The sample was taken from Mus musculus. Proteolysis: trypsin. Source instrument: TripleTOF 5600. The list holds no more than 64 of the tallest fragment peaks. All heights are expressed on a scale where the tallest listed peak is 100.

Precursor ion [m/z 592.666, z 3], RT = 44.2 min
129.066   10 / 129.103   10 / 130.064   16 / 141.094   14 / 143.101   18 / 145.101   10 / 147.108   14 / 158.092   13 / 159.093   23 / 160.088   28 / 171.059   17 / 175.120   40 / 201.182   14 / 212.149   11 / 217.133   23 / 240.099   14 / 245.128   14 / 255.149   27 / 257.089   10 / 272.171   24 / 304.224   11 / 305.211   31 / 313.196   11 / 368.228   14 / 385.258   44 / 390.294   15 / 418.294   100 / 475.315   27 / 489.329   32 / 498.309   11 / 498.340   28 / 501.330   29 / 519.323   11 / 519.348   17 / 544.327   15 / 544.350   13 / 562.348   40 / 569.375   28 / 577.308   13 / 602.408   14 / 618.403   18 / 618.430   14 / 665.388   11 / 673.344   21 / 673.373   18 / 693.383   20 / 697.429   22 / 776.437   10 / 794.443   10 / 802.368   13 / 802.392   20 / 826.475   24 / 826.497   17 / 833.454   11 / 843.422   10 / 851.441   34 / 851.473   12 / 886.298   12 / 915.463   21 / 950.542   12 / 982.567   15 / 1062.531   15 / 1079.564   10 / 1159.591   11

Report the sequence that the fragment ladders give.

For precursor m/z 592.666 and charge 3+: neutral mass 1774.976 Da.

We read the y series from the C-terminus, starting from water plus a proton (19.018):
y1 175.120: +156.102 = R
y2 272.171: +97.051 = P
y3 385.258: +113.087 = L/I
y4 498.340: +113.082 = L/I
y5 569.375: +71.035 = A
y6 697.429: +128.054 = Q
y7 826.475: +129.046 = E
y? 982.567: +156.092 = a mass that would fit R, or G + V
Interval from the last y ion to the full peptide (MH+): 793.42 = a stretch that the mass alone does not identify

Beginning at a proton (1.007), read the b ions from the N-terminus:
b1 418.294: +417.287 = L/I with the terminal +304.21
b2 475.315: +57.021 = G
b3 562.348: +87.033 = S
b4 693.383: +131.035 = M
b5 794.443: +101.060 = T
b6 851.473: +57.030 = G
b7 950.542: +99.069 = V

Spectrum assigned to [iTRAQ8plex]-IGSMTGVEQALLPR (calc. 1774.992 Da). The masses do not tell L from I, so that choice is not read from the ladders.

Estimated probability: 99%
Annotation:
| m/z | ion |
|---|---|
| 418.294 | b1 |
| 385.258 | y3 |
| 175.120 | y1 |
| 562.348 | b3 |
| 305.211 | cleaved tag |
| 569.375 | y5 |
| 498.340 | y4 |
| 255.149 | y2-NH3 |
| 475.315 | b2 |
| 272.171 | y2 |
| 826.475 | y7 |
| 697.429 | y6 |
| 693.383 | b4 |
| 982.567 | y9 |
| 390.294 | a1 |
| 368.228 | y3-NH3 |
| 158.092 | y1-NH3 |
| 544.350 | b3-H2O |
| 950.542 | b7 |
| 851.473 | b6 |
| 833.454 | b6-H2O |
| 794.443 | b5 |
| 776.437 | b5-H2O |
| 1079.564 | b8 |
Probable co-eluting peptide: [iTRAQ8plex]-ITVPFLEQC[Carbamidomethyl]PIR/3 at m/z 593.00, with y5 673.344, y7 915.463, y8 1062.531, y9 1159.591